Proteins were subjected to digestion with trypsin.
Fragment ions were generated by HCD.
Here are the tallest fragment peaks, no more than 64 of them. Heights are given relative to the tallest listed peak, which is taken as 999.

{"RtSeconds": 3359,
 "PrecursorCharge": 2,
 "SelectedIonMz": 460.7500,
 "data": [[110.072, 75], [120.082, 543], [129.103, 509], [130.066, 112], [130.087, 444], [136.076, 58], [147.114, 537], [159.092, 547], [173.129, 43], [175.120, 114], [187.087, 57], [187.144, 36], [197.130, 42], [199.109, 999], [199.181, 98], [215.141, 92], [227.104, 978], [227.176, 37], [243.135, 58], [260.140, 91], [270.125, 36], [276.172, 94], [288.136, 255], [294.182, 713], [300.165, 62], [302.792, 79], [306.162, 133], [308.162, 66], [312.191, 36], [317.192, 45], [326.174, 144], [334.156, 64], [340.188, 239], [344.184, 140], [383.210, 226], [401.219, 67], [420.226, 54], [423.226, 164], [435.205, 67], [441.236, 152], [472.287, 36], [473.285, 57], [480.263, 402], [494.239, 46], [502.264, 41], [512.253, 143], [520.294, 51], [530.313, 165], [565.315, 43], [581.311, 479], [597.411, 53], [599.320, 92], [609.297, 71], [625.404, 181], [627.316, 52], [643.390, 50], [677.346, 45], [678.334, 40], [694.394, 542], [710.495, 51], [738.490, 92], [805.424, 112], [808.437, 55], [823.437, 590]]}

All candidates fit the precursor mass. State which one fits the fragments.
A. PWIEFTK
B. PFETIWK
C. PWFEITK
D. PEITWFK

D, namely PEITWFK. In terms of matched b and y ions, the counts are 2 for A, 2 for B, 2 for C and 10 for D.

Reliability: very strong, 99%
Assigned peaks: y1 at 147.11 | y2 at 294.18 | y3 at 480.26 | y4 at 581.31 | y5 at 694.39 | y6 at 823.44 | b2 at 227.10 | b3 at 340.19 | b4 at 441.24 | b5 at 627.32 | y1-H2O at 129.10 | y1-NH3 at 130.09 | y2-H2O at 276.17 | y6-H2O at 805.42 | b4-H2O at 423.23 | a2 at 199.11 | a3 at 312.19 | a5 at 599.32 | internal-IT-CO at 187.14 | internal-IT-H2O at 197.13 | internal-IT at 215.14 | internal-EI at 243.14 | internal-TW-CO at 260.14 | internal-TW-H2O at 270.13 | internal-TW at 288.14 | internal-WF-CO at 306.16 | internal-EIT-H2O at 326.17 | internal-WF at 334.16 | internal-EIT at 344.18 | internal-ITW-H2O at 383.21 | internal-ITW at 401.22 | internal-TWF at 435.21 | immonium F at 120.08 | immonium W at 159.09